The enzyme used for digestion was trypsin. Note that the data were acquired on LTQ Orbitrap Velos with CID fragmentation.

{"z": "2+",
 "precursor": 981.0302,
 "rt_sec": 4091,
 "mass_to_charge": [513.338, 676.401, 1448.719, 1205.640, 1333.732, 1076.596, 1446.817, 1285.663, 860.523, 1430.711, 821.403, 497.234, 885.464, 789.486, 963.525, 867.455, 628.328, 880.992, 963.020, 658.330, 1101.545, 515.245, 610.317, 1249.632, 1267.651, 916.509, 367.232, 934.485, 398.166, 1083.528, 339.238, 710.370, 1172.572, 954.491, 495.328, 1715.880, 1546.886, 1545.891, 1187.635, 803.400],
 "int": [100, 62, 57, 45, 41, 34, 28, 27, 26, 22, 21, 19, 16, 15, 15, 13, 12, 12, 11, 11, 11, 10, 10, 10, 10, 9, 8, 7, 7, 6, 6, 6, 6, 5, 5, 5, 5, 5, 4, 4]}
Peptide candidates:
  EASQVIKESEALYPGIVK (almost certain)
PTMs: none; Chemical formula: C88H145N21O29; Calculated mass: 1960.0517 Da; Precursor mass error: -3.0 ppm; Cleavages seen: 12 of 17; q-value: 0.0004; Neutral mass: 1960.046 Da
Peak identities: 367.232: internal PGIV; 398.166: b4-H2O; 497.234: b5-H2O; 513.338: y5; 515.245: b5; 610.317: b6-H2O; 628.328: b6; 676.401: y6; 789.486: y7; 860.523: y8; 867.455: b8-H2O; 880.992: y16^2+; 885.464: b8; 916.509: y17^2+; 954.491: b9-H2O; 1076.596: y10; 1083.528: b10-H2O; 1101.545: b10; 1172.572: b11; 1187.635: y11-H2O; 1205.640: y11; 1267.651: b12-H2O; 1285.663: b12; 1333.732: y12; 1430.711: b13-H2O; 1446.817: y13; 1448.719: b13; 1545.891: y14; 1546.886: y14 isotope; 1715.880: b16